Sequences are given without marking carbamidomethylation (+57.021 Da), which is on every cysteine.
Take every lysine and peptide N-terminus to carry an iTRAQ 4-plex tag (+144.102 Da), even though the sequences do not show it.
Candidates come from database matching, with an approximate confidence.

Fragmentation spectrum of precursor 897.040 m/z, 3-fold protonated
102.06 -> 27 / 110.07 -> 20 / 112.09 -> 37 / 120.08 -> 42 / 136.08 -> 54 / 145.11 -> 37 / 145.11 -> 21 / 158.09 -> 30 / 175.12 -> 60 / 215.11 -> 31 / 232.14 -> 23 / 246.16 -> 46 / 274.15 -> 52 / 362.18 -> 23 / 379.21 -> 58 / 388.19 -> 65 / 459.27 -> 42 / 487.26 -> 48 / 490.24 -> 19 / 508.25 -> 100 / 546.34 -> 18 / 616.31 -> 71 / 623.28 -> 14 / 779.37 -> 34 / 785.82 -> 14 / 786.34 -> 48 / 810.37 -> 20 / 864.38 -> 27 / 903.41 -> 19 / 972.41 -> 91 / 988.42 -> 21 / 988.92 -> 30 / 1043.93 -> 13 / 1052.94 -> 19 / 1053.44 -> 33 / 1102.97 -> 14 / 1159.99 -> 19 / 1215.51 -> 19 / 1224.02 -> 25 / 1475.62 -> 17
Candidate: ENVEYIEREES(+79.97)DGEYDEFGR [firm]
Formula: C108[13C]3H162N28[15N]O47P | Monoisotopic mass: 2688.0987 Da | Explained intensity: 88% | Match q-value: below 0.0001 | Measured neutral mass: 2688.098 Da | Order taken from the database: I6-D12, G13-E14
Fragment assignments: 508.25: y4 | 972.41: y8 | 616.31: b4 | 388.19: b2 | 175.12: y1 | 379.21: y3 | 136.08: Y immonium | 274.15: b1 | 786.34: y6 | 487.26: b3 | 246.16: a1 | 120.08: F immonium | 459.27: a3 | 145.11: tag ion | 112.09: R-NH3 immonium | 779.37: b5 | 1053.44: y17-H3PO4 2+ 13C | 215.11: y2-NH3 | 158.09: y1-NH3 | 988.92: y16-H3PO4 2+ 13C | 864.38: prec-H3PO4 3+ | 102.06: E immonium | 232.14: y2 | 362.18: y3-NH3 | 988.42: y16-H3PO4 2+ | 810.37: b12-H3PO4 2+ | 490.24: y4-H2O | 903.41: b14-H3PO4 2+ | 1052.94: y17-H3PO4 2+ | 785.82: y13-H3PO4 2+ | 623.28: y5

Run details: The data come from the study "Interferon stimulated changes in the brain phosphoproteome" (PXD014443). The sample derives from Mus musculus. Sample conditions: material: primary astrocytes; extract: singly phosphorylated peptides; fraction: 2. Protease used: trypsin. The mass spectrometer used for acquisition was Q Exactive.